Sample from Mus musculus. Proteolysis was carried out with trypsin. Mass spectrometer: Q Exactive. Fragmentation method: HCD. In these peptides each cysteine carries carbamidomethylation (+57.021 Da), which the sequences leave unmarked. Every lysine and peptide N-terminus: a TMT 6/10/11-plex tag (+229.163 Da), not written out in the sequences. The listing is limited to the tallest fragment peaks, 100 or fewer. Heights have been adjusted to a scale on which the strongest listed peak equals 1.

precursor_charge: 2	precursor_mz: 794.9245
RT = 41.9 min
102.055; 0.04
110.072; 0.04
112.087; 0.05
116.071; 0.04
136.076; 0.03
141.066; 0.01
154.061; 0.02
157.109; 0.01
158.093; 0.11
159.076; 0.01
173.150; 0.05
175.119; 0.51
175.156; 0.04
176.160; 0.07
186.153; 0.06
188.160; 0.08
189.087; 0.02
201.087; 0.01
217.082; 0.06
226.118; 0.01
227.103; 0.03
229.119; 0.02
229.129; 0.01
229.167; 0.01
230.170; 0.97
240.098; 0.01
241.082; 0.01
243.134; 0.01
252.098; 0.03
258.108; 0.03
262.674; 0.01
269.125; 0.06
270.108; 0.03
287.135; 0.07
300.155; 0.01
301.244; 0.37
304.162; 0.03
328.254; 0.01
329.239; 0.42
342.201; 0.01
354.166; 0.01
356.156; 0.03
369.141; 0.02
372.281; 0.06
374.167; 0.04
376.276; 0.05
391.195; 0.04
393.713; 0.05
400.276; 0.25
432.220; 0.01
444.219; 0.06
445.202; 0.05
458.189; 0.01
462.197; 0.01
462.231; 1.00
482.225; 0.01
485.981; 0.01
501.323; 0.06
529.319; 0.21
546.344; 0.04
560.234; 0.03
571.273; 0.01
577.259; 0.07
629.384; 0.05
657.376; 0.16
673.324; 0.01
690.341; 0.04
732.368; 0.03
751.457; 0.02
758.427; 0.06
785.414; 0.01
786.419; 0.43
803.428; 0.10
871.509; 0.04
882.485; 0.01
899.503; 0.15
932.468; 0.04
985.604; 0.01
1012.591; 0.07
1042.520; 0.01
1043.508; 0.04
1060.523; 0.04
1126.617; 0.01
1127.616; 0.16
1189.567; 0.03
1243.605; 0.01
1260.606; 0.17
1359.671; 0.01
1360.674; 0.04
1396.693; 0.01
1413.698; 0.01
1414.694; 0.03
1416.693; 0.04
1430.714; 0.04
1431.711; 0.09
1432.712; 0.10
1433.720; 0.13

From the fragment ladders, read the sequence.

Charge 2+ and m/z 794.9245 put the neutral mass of the precursor at 1587.834 Da.

y ions in order from the C-terminus, measured from water plus a proton (19.018):
y1 175.119: +156.101 = R
y2 304.162: +129.043 = E
y3 391.195: +87.033 = S
y4 462.231: +71.036 = A
y5 577.259: +115.028 = D
y6 690.341: +113.082 = L/I
y7 803.428: +113.087 = L/I
y8 932.468: +129.040 = E
y9 1060.523: +128.055 = Q
y10 1189.567: +129.044 = E
y11 1260.606: +71.039 = A
What remains between the final y ion and the whole peptide (MH+)? 328.24 = V with the terminal +229.16

Series: b; read from: N-terminus; start: a proton (1.007):
b1 329.239: +328.232 = V with the terminal +229.16
b2 400.276: +71.037 = A
b3 529.319: +129.043 = E
b4 657.376: +128.057 = Q
b5 786.419: +129.043 = E
b6 899.503: +113.084 = L/I
b7 1012.591: +113.088 = L/I
b8 1127.616: +115.025 = D

The peptide in the match is VAEQELLDASER, at 1587.831 Da by calculation. These steps cannot tell L from I.

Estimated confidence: near certain, 99%
Identified fragments:
175.12: y1
304.16: y2
391.20: y3
462.23: y4
577.26: y5
690.34: y6
803.43: y7
932.47: y8
1060.52: y9
1189.57: y10
1260.61: y11
329.24: b1
400.28: b2
529.32: b3
657.38: b4
786.42: b5
899.50: b6
1012.59: b7
1127.62: b8
157.11: y1-H2O
158.09: y1-NH3
287.14: y2-NH3
374.17: y3-NH3
444.22: y4-H2O
445.20: y4-NH3
560.23: y5-NH3
785.41: y7-H2O
1042.52: y9-H2O
1043.51: y9-NH3
882.49: b6-NH3
301.24: a1
372.28: a2
501.32: a3
629.38: a4
758.43: a5
871.51: a6
141.07: internal-AS-H2O
159.08: internal-AS
189.09: internal-SE-CO
201.09: internal-AE
217.08: internal-SE
229.12: internal-LD
240.10: internal-EQ-H2O
243.13: internal-EL
258.11: internal-EQ
300.16: internal-LDA
342.20: internal-LLD
458.19: internal-AEQE
102.06: immonium E
112.09: immonium R-NH3
230.17: whole tag